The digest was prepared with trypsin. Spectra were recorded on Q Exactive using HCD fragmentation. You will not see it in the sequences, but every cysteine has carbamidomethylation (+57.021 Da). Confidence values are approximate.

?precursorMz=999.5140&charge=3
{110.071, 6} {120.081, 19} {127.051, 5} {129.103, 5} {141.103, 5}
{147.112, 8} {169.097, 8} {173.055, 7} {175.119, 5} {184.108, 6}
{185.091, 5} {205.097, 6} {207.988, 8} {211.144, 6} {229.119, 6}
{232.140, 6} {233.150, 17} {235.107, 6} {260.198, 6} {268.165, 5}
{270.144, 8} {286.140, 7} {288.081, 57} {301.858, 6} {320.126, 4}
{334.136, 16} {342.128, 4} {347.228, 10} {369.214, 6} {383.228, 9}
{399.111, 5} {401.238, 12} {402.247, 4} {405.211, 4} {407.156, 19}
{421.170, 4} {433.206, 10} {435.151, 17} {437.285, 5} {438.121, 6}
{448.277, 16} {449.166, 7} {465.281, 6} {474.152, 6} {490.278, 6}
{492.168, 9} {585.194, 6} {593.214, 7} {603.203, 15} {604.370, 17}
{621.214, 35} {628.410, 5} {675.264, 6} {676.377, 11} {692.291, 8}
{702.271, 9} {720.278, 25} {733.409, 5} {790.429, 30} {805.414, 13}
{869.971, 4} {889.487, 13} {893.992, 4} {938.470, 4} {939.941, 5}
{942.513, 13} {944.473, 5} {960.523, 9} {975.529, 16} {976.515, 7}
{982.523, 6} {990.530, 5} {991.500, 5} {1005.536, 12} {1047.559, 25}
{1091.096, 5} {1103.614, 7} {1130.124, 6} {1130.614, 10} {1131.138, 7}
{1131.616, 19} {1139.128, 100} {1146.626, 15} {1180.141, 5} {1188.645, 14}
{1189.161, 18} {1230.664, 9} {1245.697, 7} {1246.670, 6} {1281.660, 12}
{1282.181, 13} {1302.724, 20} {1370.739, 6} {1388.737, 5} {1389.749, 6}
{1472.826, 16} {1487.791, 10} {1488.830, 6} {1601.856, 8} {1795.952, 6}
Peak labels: 147.112 [y1]; 260.198 [y2]; 347.228 [y3]; 448.277 [y4]; 604.370 [y6]; 733.409 [y7]; 790.429 [y8]; 889.487 [y9]; 960.523 [y10]; 1047.559 [y11]; 1146.626 [y12]; 1245.697 [y13]; 1302.724 [y14]; 1472.826 [y16]; 1601.856 [y17]; 869.971 [y18++]; 1795.952 [y19]; 1005.536 [y21++]; 1139.128 [y24++]; 1188.645 [y25++]; 173.055 [b2]; 288.081 [b3]; 435.151 [b4]; 492.168 [b5]; 621.214 [b6]; 720.278 [b7]; 129.103 [y1-H2O]; 942.513 [y10-H2O]; 1130.124 [y24-H2O++]; 1130.614 [y24-NH3++]; 1180.141 [y25-NH3++]; 603.203 [b6-H2O]; 702.271 [b7-H2O]; 407.156 [a4]; 593.214 [a6]; 692.291 [a7]; 205.097 [internal FG]; 229.119 [internal EV]; 268.165 [internal PGI]; 286.140 [internal GEV]; 320.126 [internal GDF]; 334.136 [internal FGE]; 369.214 [internal PGIT]; 401.238 [internal VTSL]; 433.206 [internal FGEV]; 449.166 [internal DFGE]; 110.071 [Imm-H]; 120.081 [Imm-F]
Best hit: N[Deamidated]GDFGEVPGITLGHEGIGVVSAVGEGVTSLK
P(correct): 0.98
PTMs: deamidation on N1
Theoretical neutral mass: 2995.5138 Da
Bonds covered: 24 of 30
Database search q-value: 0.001
Stretches of unproven order: N1-G2, P8-I10, T11-L12, G16-I17, G26-V27